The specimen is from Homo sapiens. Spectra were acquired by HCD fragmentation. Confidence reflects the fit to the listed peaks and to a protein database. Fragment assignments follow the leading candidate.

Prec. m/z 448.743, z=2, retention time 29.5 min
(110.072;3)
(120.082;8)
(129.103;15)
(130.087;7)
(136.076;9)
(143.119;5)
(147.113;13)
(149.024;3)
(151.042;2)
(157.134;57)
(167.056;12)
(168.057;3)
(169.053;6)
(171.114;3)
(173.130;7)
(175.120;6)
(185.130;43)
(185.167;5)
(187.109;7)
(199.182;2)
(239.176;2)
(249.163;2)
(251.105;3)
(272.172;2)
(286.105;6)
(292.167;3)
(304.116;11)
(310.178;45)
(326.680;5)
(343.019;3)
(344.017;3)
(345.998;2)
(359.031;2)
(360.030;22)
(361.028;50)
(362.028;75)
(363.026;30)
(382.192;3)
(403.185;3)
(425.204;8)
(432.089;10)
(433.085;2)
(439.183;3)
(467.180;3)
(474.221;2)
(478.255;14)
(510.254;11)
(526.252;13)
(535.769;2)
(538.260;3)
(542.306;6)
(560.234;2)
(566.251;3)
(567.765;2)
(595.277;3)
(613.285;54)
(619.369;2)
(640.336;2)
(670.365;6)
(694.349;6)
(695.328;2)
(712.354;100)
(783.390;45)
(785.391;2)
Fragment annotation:
- y1, 147.113
- y2, 310.178
- y3, 425.204
- y4, 526.252
- y5, 613.285
- y6, 712.354
- y7, 783.390
- b2, 185.130
- y1-18, 129.103
- y1-17, 130.087
- y2-18, 292.167
- y5-18, 595.277
- y6-18, 694.349
- y6-17, 695.328
- a2, 157.134
- int(AV-28), 143.119
- int(AV), 171.114
- int(VS), 187.109
- int(STD-18), 286.105
- int(STD), 304.116
- int(VSTD), 403.185
- int(STDY), 467.180
- Y immonium, 136.076
Sequence: LAVSTDYK
Confidence in the match: 0.99
Modifications: none
Share of listed intensity explained: 58%
Bond coverage: 7 of 7
Species: Homo sapiens
Measured neutral mass: 895.471 Da
Residues the ladder does not order: none